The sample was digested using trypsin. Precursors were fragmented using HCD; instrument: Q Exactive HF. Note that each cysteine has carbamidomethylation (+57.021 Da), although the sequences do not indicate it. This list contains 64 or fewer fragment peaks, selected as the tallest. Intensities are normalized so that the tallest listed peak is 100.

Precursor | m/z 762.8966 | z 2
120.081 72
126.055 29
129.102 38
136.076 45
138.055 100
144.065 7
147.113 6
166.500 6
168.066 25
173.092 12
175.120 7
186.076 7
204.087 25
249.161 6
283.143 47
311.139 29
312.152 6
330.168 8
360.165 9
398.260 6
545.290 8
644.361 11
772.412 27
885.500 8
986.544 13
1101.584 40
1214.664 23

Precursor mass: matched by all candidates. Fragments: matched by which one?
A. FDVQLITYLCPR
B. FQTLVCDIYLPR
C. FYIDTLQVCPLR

Select C (FYIDTLQVCPLR). Matched ions (b and y): 2 for A, 1 for B and 9 for C.

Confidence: secure
Fragment matches: 120.081 imm F; 283.143 a2; 136.076 imm Y; 1101.584 y9; 311.139 b2; 772.412 y6; 1214.664 y10; 986.544 y8; 644.361 y5; 545.290 y4; 885.500 y7; 330.168 IDT internal; 175.120 y1